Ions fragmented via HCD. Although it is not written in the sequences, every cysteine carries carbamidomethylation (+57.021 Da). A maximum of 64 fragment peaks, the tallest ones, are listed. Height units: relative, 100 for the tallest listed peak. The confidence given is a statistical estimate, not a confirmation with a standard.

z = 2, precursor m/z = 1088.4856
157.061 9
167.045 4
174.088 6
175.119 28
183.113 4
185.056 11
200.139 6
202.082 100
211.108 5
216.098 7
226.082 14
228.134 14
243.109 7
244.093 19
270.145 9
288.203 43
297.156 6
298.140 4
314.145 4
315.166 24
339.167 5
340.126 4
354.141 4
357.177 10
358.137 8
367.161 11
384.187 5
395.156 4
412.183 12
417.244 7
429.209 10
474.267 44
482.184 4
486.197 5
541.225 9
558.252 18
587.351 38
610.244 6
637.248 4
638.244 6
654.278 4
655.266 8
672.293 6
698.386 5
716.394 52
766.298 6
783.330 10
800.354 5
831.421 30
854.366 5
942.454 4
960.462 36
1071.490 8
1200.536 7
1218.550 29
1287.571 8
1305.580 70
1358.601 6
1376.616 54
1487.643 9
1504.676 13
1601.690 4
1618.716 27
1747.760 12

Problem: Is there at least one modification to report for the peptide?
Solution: No modifications to list.

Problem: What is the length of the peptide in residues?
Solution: It has 19 residues.

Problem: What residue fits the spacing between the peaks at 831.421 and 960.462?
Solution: Observed 129.041, residue mass 129.043, matched to glutamate (E).

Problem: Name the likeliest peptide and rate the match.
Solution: SNLNENQASEEEDELGELR, very strong

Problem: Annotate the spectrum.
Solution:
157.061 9 ?
167.045 4 ?
174.088 6 a2
175.119 28 y1
183.113 4 ?
185.056 11 b2-NH3
200.139 6 internal NL-CO
202.082 100 b2
211.108 5 ?
216.098 7 internal NE-CO
226.082 14 internal NE-H2O
228.134 14 internal NL
243.109 7 internal NQ
244.093 19 internal NE
270.145 9 ?
288.203 43 y2
297.156 6 b3-H2O
298.140 4 b3-NH3
314.145 4 internal NQA
315.166 24 b3
339.167 5 internal LNE-H2O
340.126 4 internal NEN-H2O
354.141 4 ?
357.177 10 internal LNE
358.137 8 internal NEN
367.161 11 ?
384.187 5 ?
395.156 4 ?
412.183 12 b4-NH3
417.244 7 y3
429.209 10 b4
474.267 44 y4
482.184 4 ?
486.197 5 internal NENQ
541.225 9 b5-NH3
558.252 18 b5
587.351 38 y5
610.244 6 ?
637.248 4 ?
638.244 6 ?
654.278 4 b6-H2O
655.266 8 b6-NH3
672.293 6 b6
698.386 5 y6-H2O
716.394 52 y6
766.298 6 ?
783.330 10 b7-NH3
800.354 5 b7
831.421 30 y7
854.366 5 b8-NH3
942.454 4 y8-H2O
960.462 36 y8
1071.490 8 y9-H2O
1200.536 7 y10-H2O
1218.550 29 y10
1287.571 8 y11-H2O
1305.580 70 y11
1358.601 6 y12-H2O
1376.616 54 y12
1487.643 9 y13-NH3
1504.676 13 y13
1601.690 4 y14-NH3
1618.716 27 y14
1747.760 12 y15